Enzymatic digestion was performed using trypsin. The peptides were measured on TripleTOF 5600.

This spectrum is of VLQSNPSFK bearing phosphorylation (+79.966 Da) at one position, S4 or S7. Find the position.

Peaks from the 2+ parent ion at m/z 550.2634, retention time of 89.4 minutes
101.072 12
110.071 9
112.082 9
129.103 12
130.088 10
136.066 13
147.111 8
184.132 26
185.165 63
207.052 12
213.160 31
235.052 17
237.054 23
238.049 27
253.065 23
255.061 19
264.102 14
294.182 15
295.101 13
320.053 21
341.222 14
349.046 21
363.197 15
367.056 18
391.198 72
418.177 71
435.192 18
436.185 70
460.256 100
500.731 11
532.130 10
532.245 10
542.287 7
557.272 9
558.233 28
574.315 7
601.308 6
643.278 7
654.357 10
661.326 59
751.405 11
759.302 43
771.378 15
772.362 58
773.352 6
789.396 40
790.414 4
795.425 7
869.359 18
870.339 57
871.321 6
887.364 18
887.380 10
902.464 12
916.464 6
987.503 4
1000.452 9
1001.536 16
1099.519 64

The modification is assigned to S7: VLQSNPS[Phospho]FK. b5 at 542.287 and y4 at 558.233: consistent with S7, not with S4.

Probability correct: 0.99
Peak labels: 101.072 imm(Q), 129.103 y1-H2O, 130.088 y1-NH3, 147.111 y1, 185.165 a2, 213.160 b2, 294.182 y2, 341.222 b3, 363.197 y3-H3PO4, 460.256 y4-H3PO4, 500.731 y8++, 542.287 b5, 558.233 y4, 661.326 y6-H3PO4, 759.302 y6, 789.396 y7-H3PO4, 869.359 y7-H2O, 870.339 y7-NH3, 887.364 y7, 902.464 y8-H3PO4, 1000.452 y8, 1099.519 prec